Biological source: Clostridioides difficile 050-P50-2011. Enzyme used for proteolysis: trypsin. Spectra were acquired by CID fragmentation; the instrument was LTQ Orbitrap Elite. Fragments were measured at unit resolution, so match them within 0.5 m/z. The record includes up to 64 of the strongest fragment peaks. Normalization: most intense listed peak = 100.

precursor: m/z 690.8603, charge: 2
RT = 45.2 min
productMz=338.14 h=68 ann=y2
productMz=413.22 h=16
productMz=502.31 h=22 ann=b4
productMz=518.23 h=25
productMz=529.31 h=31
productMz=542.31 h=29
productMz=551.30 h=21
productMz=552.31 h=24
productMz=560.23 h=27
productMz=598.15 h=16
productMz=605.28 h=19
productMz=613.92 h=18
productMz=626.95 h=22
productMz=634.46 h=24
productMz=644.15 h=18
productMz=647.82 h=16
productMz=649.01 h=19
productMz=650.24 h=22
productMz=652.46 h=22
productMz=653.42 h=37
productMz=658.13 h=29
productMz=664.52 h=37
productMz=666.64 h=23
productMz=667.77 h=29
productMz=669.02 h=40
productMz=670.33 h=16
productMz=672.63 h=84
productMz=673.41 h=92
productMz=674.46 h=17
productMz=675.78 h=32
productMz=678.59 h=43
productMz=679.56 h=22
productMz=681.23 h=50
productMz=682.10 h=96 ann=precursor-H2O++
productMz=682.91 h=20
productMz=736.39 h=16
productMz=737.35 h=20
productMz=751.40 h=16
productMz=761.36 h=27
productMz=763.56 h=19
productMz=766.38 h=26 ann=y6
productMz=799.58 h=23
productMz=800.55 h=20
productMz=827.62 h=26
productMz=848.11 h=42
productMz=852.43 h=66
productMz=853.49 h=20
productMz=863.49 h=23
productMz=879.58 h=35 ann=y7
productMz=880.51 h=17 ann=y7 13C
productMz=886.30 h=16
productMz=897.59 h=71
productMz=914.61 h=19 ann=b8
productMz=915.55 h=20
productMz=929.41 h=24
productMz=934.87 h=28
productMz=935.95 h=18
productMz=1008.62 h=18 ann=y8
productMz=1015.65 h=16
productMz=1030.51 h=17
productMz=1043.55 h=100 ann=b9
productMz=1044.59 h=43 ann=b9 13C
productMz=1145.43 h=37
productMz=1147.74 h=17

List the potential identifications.
1. SREELSIVEYR (prob. 98%)